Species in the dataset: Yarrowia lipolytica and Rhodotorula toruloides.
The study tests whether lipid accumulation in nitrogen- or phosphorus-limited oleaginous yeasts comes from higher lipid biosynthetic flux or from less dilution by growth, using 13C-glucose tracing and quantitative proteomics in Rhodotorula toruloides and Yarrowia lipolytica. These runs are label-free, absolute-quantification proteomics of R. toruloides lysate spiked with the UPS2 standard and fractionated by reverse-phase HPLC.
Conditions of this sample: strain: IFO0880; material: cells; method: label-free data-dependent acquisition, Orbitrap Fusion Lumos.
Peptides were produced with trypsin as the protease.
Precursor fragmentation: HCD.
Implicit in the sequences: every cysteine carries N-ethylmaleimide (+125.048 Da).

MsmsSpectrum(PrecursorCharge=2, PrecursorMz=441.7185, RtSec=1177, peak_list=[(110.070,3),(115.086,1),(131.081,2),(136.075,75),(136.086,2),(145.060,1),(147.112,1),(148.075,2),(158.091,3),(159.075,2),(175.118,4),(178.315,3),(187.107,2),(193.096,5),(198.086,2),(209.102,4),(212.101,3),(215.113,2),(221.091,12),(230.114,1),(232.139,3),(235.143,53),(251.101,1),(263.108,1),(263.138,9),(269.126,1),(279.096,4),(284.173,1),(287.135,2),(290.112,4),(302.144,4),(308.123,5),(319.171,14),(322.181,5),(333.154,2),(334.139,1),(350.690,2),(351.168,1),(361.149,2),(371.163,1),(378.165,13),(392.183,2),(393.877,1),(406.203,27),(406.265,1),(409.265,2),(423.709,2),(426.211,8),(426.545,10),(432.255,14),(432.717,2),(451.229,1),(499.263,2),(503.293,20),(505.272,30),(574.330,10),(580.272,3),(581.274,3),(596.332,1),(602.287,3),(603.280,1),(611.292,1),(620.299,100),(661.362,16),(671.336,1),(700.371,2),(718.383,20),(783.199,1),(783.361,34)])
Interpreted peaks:
136.08,imm. Y
145.06,internal-SG
158.09,y1-NH3
175.12,y1
187.11,internal-VS
215.11,y2-NH3
232.14,y2
235.14,a2
251.10,internal-YD-CO
263.14,b2
279.10,internal-YD
302.14,y3-NH3
319.17,y3
378.17,b3
392.18,y7^2
406.20,y4
432.72,precursor-H2O^2
505.27,y5
602.29,y6-H2O
620.30,y6
783.36,y7
Proposed sequence: VYDVSSGR (prob. 0.99)
Mods: none; Theoretical neutral mass: 881.4243 Da; Error: -2.1 ppm; Bonds covered: 7 of 7; Observed mass: 881.422 Da; Order not shown by the fragments: none
Another precursor seems to contribute: YGSAAISGR, 2+, precursor 441.23. Ions: b2 221.09, b3 308.12, y4 432.26, y5 503.29, y6 574.33, y7 661.36, y8 718.38